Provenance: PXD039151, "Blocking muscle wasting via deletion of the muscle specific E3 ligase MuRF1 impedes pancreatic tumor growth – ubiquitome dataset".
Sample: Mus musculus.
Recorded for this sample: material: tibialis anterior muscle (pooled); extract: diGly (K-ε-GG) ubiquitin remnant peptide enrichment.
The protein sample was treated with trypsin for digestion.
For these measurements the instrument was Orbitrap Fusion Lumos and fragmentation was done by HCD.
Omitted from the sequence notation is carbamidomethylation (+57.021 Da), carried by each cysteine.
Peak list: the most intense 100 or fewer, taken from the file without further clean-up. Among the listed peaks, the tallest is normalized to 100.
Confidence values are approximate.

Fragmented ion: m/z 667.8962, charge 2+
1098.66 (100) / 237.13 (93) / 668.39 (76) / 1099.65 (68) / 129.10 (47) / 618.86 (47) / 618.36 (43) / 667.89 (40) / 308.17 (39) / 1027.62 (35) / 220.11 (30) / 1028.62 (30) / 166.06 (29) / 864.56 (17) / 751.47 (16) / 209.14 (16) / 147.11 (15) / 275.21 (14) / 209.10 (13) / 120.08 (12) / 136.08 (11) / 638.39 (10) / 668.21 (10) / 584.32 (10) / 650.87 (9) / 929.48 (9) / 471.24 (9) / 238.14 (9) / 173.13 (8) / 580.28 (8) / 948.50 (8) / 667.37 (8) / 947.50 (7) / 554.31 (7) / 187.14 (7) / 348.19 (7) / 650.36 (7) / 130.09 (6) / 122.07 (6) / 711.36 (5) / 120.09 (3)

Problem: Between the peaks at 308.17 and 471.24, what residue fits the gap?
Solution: With a residue mass of 163.06, tyrosine (Y) matches the gap of 163.07.

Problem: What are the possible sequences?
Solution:
#1 VHAYIISYLKK | 0.99

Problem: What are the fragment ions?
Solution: 129.10: y1-18 | 130.09: y1-17 | 136.08: imm. Y | 147.11: y1 | 209.10: internal-HA | 209.14: a2 | 237.13: b2 | 238.14: b2 iso1 | 275.21: y2 | 308.17: b3 | 348.19: internal-AYI | 471.24: b4 | 584.32: b5 | 618.36: y10(2+) | 618.86: y10(2+) iso1 | 638.39: y5 | 751.47: y6 | 864.56: y7 | 929.48: b8-18 | 947.50: b8 | 948.50: b8 iso1 | 1027.62: y8 | 1028.62: y8 iso1 | 1098.66: y9 | 1099.65: y9 iso1

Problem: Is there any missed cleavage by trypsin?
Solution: The peptide has 1, after K10.

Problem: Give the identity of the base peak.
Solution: Identity of m/z 1098.66: y9 - the last 9 residues (AYIISYLKK), charge 1+.

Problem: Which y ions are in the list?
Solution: y1, y2, y5, y6, y7, y8, y9 and y10.